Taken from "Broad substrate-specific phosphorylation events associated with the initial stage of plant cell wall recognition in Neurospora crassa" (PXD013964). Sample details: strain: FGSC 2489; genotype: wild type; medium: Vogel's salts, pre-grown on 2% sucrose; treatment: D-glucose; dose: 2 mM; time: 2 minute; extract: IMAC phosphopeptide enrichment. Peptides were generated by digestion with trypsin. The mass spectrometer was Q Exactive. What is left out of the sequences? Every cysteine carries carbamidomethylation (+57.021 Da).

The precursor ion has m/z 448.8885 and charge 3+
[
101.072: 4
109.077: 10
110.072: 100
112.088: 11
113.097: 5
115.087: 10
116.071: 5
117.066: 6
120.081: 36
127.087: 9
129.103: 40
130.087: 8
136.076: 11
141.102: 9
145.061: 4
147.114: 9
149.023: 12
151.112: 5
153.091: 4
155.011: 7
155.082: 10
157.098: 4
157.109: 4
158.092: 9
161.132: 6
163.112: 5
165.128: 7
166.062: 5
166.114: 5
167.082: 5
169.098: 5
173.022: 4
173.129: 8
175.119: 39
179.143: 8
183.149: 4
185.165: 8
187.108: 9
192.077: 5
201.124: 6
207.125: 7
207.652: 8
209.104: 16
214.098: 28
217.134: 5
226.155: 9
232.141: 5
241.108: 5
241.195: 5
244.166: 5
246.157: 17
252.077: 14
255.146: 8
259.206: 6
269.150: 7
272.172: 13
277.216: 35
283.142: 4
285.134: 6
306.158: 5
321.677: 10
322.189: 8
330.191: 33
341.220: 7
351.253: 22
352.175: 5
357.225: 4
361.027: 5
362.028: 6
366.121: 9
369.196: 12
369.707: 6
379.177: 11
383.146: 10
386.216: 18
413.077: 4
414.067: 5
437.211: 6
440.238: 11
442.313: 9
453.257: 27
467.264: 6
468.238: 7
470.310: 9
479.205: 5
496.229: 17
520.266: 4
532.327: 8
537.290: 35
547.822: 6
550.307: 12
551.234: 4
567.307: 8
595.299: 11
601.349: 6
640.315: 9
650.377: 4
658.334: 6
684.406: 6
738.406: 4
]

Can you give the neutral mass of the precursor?
Taking the proton mass 1.00728 off the m/z and then multiplying by 3 gives 1343.644 Da.

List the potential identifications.
RISIHGS[Phospho]QNPR
Est. probability: 95%
Also possible: none in contention

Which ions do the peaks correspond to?
mz,ion
101.072,immonium Q
110.072,immonium H
112.088,immonium R-NH3
127.087,b2-NH3++
157.109,y1-H2O
158.092,y1-NH3
175.119,y1
255.146,y2-NH3
272.172,y2
357.225,b3
386.216,y3
442.313,a4
470.310,b4
640.315,y6-H3PO4

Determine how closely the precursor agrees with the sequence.
The expected m/z is 448.8893, making the error -1.7 ppm.